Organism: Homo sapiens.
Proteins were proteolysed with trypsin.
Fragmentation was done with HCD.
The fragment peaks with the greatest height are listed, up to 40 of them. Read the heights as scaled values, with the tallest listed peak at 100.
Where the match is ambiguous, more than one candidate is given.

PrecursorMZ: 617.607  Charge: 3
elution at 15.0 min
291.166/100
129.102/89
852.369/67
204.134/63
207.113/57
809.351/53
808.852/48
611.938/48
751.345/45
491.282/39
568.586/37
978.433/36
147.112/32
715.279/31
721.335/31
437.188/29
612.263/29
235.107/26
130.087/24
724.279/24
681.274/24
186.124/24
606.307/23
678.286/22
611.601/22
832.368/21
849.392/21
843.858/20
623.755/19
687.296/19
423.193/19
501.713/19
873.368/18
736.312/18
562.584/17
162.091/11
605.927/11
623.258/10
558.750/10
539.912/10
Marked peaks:
129.102,y1-H2O
130.087,y1-NH3
147.112,y1
186.124,y2-H2O
204.134,y2
207.113,a2
235.107,b2
291.166,y3
437.188,b7 2+
491.282,y5
501.713,b8 2+
568.586,y15 3+
606.307,y6
611.601,prec-H2O 3+
623.258,b10 2+
678.286,y12-H2O 2+
687.296,y12 2+
715.279,b12-H2O 2+
721.335,y7
724.279,b12 2+
736.312,b6
751.345,y13 2+
808.852,y14 2+
809.351,y14 2+ isotope
832.368,y8-NH3
849.392,y8
852.369,y15 2+
873.368,b7
978.433,y9
Best match: FSDKEEHEQN[+0.9840]DSISGK - very strong, 98%
Mods: deamidation on N10
Source protein: PHD finger protein 3 (PHF3, Q92576)
Position in protein: 288-303
Precursor neutral mass: 1849.799 Da